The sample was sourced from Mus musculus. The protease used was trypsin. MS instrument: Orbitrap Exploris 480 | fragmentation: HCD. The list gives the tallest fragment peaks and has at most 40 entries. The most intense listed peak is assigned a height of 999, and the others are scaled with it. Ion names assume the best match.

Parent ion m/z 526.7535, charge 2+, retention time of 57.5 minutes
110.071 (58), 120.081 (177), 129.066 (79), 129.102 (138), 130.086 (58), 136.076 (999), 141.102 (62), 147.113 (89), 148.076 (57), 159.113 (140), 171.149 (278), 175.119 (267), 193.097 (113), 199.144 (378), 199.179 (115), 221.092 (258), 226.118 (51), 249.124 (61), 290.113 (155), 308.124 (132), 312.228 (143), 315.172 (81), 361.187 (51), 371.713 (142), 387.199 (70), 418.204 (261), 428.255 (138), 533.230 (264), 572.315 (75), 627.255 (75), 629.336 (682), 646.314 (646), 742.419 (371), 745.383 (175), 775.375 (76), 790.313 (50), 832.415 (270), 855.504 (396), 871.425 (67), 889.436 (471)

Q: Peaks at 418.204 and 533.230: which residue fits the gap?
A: The residue matching the gap of 115.026 is aspartate (D), residue mass 115.027.

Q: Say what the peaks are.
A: 175.119: y1; 418.204: y3; 533.230: y4; 646.314: y5; 745.383: y6; 832.415: y7; 889.436: y8; 221.092: b2; 308.124: b3; 871.425: y8-H2O; 290.113: b3-H2O; 193.097: a2; 136.076: immonium Y

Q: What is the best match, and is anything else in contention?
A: YGSVLDNER, firm, 99%

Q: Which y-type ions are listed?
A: y1, y3, y4, y5, y6, y7 and y8.